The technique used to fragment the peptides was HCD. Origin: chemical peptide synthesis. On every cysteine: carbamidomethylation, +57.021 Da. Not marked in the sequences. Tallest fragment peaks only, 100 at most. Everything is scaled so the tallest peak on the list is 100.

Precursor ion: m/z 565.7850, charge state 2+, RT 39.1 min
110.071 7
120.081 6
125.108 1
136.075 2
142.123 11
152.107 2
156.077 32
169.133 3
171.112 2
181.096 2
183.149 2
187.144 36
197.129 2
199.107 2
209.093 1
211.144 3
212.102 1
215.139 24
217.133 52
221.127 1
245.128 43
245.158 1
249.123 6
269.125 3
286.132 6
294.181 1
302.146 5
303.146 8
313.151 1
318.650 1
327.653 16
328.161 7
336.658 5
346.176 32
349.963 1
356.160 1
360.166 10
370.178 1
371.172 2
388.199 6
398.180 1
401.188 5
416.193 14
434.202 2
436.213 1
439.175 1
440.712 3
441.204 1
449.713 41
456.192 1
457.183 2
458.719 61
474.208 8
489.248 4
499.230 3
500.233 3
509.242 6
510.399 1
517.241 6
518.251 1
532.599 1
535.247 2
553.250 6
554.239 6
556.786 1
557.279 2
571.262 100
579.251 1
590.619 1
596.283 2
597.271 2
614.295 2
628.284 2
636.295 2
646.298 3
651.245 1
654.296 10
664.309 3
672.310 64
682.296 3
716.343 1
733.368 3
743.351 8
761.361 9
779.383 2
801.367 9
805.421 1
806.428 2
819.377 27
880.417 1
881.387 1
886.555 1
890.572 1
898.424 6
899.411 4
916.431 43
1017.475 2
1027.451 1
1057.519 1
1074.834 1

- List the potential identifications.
  ITPFTPNGFH (0.99)

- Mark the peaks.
  110.071  immonium H
120.081  immonium F
156.077  y1
171.112  internal-TP-CO
181.096  internal-TP-H2O
187.144  a2
197.129  b2-H2O
199.107  internal-TP
212.102  internal-PN
215.139  b2
217.133  internal-PF-CO
221.127  internal-FT-CO
245.128  internal-PF
249.123  internal-FT
269.125  internal-PNG
286.132  y5^2
294.181  b3-H2O
303.146  y2
313.151  internal-TPN
327.653  y6-H2O^2
336.658  y6^2
346.176  internal-TPF
360.166  y3
401.188  y7-H2O^2
416.193  internal-PNGF
449.713  y8-H2O^2
457.183  y4-NH3
458.719  y8^2
474.208  y4
500.233  y9-H2O^2
509.242  y9^2
554.239  y5-NH3
571.262  y5
614.295  internal-PFTPNG
654.296  y6-H2O
672.310  y6
801.367  y7-H2O
819.377  y7
898.424  y8-H2O
899.411  y8-NH3
916.431  y8
1017.475  y9

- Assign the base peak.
  The peak at m/z 571.262 belongs to y5, i.e. the last 5 residues (PNGFH), charge 1+.

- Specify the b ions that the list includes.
  b2.